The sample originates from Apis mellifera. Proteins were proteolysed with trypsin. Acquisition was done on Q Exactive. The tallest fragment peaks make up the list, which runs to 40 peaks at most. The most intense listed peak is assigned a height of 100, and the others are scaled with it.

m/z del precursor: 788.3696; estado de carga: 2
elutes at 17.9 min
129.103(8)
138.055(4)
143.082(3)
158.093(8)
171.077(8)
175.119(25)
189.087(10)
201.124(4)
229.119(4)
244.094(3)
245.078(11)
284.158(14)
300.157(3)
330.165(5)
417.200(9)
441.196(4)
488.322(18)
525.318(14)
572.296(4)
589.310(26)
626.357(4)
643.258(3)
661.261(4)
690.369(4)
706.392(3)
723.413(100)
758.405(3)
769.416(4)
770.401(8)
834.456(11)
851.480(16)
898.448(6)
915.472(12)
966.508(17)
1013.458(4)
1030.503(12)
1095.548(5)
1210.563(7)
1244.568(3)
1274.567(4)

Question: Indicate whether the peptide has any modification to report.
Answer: Yes. To be listed: oxidation on M12.

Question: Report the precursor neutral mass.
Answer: First m/z − 1.00728, then × 2: 1574.725 Da.

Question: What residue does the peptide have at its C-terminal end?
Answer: R (arginine).

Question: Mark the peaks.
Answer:
* 158.093 = y1-NH3
* 171.077 = b2-H2O
* 175.119 = y1
* 189.087 = b2
* 284.158 = b3-H2O
* 330.165 = TLD internal
* 417.200 = b4
* 525.318 = y5-CH4SO
* 572.296 = y5-NH3
* 589.310 = y5
* 643.258 = b6-H2O
* 661.261 = b6
* 690.369 = y6
* 723.413 = y7-CH4SO
* 769.416 = y7-H2O
* 770.401 = y7-NH3
* 898.448 = y8-NH3
* 915.472 = y8
* 1013.458 = y9-NH3
* 1030.503 = y9
* 1095.548 = y10-CH4SO
* 1210.563 = y11-CH4SO
* 1274.567 = y11

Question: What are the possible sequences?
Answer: STLDEDQPTPAM[+15.9949]VR (confidence 99%)

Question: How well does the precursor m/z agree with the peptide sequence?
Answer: The theoretical value, m/z 788.3696, yields a relative error of 0.0 ppm.

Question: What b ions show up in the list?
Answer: b2, b4 and b6.

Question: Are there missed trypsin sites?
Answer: No.